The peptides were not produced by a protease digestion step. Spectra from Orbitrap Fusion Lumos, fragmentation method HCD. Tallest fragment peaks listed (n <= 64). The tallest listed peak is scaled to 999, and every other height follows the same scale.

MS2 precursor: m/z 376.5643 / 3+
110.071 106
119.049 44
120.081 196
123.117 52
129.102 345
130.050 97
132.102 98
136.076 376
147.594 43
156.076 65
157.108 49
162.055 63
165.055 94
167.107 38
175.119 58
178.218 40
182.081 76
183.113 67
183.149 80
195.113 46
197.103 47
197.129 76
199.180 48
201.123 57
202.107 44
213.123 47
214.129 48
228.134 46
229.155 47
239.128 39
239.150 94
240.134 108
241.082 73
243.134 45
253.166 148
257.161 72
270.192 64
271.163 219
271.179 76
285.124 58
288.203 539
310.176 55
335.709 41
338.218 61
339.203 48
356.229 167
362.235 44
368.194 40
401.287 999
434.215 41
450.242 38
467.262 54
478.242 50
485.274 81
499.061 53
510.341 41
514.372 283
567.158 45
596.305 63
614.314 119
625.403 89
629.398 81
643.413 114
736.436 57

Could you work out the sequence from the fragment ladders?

In neutral form, the 3+ precursor at m/z 376.5643 has a mass of 1126.671 Da.

Starting from water plus a proton (19.018), the y series reads from the C-terminus:
y1 132.102: +113.084 = L/I
y2 288.203: +156.101 = R
y3 401.287: +113.084 = L/I
y4 514.372: +113.085 = L/I
y5 643.413: +129.041 = E
Last y -> MH+ (whole peptide): 484.27 = a stretch that the mass alone does not identify

b ladder, read from the N-terminal end, beginning with a proton (1.007):
b2 257.161: +256.154 = tentatively K + Q, order unknown
b3 356.229: +99.068 = V
b4 485.274: +129.045 = E
b5 614.314: +129.040 = E

Putting the steps together: [256.154]VEELLRL. This is not a full sequence. Mass does not tell L from I, so L stands for either.

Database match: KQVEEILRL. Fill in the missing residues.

Gap 256.154 -> KQ (256.154)
Its calculated mass is 1126.671 Da, and the precursor gives 1126.671.

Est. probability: 99%
Interpreted peaks:
y3	401.287
y2	288.203
y4	514.372
b2-H2O²⁺	120.081
b3	356.229
b5	614.314
y5	643.413
b2-NH3	240.134
y1	132.102
b2-H2O	239.150
y5-H2O	625.403
b4	485.274
y2-NH3	271.179
b2	257.161
y2-H2O	270.192
b5-H2O	596.305
b3-H2O	338.218
b4-H2O	467.262
b3-NH3	339.203
internal QV	228.134
internal EI	243.134